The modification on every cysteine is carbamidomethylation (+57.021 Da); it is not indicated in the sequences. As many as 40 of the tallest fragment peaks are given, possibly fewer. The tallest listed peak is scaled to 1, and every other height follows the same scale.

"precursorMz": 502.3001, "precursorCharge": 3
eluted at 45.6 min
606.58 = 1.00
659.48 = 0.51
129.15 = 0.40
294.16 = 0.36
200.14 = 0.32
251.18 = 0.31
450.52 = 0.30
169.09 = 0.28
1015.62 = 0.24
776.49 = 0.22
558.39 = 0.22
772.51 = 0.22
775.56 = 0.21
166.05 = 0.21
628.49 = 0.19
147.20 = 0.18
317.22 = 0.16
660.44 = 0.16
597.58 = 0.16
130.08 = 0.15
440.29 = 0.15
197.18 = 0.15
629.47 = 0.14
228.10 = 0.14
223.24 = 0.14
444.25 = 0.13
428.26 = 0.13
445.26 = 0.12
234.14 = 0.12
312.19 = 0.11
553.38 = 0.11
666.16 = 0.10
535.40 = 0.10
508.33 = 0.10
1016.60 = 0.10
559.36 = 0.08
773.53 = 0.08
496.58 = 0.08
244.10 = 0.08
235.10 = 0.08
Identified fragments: {"147.20": "y1", "317.22": "y3", "445.26": "y4", "223.24": "y4++", "558.39": "y5", "659.48": "y6", "772.51": "y7", "1015.62": "y9", "508.33": "y9++", "606.58": "y11++", "294.16": "b2", "428.26": "y4-NH3", "597.58": "y11-H2O++", "129.15": "a1 or y1-H2O", "450.52": "y12+++ or y8++", "496.58": "precursor-H2O+++", "559.36": "y5 13C", "660.44": "y6 13C", "773.53": "y7 13C", "1016.60": "y9 13C"}
Call: [Carbamyl]-IHPVDKLTIQGLK, likely, 80% or something else, unlikely, 20%

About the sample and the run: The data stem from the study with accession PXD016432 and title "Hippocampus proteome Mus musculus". The sample material stems from Mus musculus. Proteins were subjected to digestion with trypsin. The peptide ions were fragmented by HCD; the mass spectrometer was Orbitrap Fusion ETD. The fragment scans are low resolution (about ±0.5 m/z).